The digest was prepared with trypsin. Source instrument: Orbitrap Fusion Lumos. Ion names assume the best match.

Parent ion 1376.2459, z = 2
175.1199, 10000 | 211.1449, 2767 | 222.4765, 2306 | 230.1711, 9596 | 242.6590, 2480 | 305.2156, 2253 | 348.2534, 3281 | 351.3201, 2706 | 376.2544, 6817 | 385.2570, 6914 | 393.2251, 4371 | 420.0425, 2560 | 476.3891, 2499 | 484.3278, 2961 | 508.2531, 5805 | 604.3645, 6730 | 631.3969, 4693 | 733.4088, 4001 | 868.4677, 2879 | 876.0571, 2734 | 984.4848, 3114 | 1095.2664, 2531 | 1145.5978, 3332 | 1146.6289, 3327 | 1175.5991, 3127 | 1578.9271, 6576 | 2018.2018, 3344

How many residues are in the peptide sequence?
17 residues.

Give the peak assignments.
175.1199 (y1); 385.2570 (y3); 484.3278 (y4); 631.3969 (y5); 376.2544 (b1); 604.3645 (b3); 733.4088 (b4); 1175.5991 (b14-NH3²⁺); 348.2534 (a1); 211.1449 (internal-PL); 305.2156 (whole tag)

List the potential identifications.
1) [TMTpro]-ALDEYYDK[TMTpro]HFTEFVPLR (confidence 99%)

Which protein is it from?
V-type proton ATPase catalytic subunit A (Atp6v1a, P50516), residues 460 to 476.

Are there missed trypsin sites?
Yes; the enzyme missed 1, after K8.

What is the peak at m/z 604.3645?
Identity of m/z 604.3645: b3 - the first 3 residues (ALD), charge 1+.